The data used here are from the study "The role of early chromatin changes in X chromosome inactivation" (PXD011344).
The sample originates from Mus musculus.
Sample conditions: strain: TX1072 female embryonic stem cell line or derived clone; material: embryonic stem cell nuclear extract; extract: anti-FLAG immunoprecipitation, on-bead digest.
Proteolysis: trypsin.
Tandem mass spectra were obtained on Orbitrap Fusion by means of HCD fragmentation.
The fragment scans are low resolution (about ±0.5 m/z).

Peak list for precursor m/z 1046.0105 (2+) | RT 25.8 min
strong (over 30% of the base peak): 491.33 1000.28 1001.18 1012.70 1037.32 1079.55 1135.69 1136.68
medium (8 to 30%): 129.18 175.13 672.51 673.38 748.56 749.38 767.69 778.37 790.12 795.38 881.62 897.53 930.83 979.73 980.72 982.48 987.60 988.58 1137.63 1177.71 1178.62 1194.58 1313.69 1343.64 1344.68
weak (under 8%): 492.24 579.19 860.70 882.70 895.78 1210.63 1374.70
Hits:
- KLQRELEDATETADAMNR (90%)
Modifications: none | Formula: C84H143N27O33S | Precursor mass error: +0.1 ppm | Explained intensity: 34% | Cleavages seen: 5 of 17 | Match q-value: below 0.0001 | Protein's organism: Mus musculus
What each peak is: 175.13 = y1, 491.33 = y4, 778.37 = y7, 1079.55 = y10, 1194.58 = y11, 897.53 = b7, 1012.70 = b8, 1313.69 = b11, 1037.32 = p-H2O++, 492.24 = y4 M+1